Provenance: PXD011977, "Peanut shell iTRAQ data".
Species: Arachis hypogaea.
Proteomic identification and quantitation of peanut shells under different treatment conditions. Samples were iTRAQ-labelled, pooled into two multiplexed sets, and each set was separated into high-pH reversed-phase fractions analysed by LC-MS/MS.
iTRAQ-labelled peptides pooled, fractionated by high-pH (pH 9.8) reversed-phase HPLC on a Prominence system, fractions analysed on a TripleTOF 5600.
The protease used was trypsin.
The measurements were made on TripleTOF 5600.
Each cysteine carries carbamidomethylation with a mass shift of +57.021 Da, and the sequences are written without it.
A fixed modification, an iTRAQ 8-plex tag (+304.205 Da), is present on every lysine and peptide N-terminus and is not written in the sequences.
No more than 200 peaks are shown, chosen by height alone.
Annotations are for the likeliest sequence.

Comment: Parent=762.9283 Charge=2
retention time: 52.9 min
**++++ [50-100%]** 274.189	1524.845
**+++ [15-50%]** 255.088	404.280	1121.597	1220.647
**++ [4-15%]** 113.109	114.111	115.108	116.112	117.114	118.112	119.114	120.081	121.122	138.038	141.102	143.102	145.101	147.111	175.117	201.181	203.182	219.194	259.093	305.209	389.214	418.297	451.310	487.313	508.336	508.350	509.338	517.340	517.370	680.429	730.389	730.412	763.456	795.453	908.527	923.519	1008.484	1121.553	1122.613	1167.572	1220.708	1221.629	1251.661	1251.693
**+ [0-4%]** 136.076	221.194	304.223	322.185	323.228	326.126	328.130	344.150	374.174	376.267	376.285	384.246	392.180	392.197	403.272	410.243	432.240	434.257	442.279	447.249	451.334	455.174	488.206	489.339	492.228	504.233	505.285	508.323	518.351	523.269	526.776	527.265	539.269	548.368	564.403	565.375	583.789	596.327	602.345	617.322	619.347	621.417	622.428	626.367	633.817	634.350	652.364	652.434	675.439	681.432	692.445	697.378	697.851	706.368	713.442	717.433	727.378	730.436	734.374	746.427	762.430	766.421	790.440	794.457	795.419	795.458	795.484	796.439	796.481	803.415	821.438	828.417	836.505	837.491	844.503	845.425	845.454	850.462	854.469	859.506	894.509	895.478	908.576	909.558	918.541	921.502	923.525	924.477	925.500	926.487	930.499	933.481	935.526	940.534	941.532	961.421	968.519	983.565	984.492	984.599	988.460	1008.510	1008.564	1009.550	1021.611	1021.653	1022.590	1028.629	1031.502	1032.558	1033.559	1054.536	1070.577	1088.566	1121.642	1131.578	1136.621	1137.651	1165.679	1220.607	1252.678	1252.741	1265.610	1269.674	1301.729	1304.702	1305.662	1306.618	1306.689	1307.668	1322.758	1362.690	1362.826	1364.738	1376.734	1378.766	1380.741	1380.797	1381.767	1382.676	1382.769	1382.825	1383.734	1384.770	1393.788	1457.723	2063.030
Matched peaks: y2+ 274.19, b1+ 404.28, y9+ 1121.60, reporter ion 116.11, reporter ion 117.11, reporter ion 114.11, y6+ 730.41, y3+ 389.21, reporter ion 115.11, reporter ion 118.11, y1+ 175.12, b2+ 517.37, reporter ion 119.11, reporter ion 113.11, reporter ion 121.12, b8+ 1251.69, b4+ 795.45, b5+ 908.53, b3+ 680.43, immonium Y 136.08, int IYD 392.18, y8+ 1008.51, a1+ 376.29, y5+ 617.32, a3+ 652.43, y7+ 845.43, y7-NH3+ 828.42, y4+ 504.23, b6+ 1021.61, b3+ isotope 681.43
Top candidate: VIYDLIDDVR (high)
Elemental formula: C62[13C]7H113N16[15N]O21 | Monoisotopic mass: 1523.8502 Da | Precursor error: -5.4 ppm | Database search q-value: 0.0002 | Observed mass: 1523.842 Da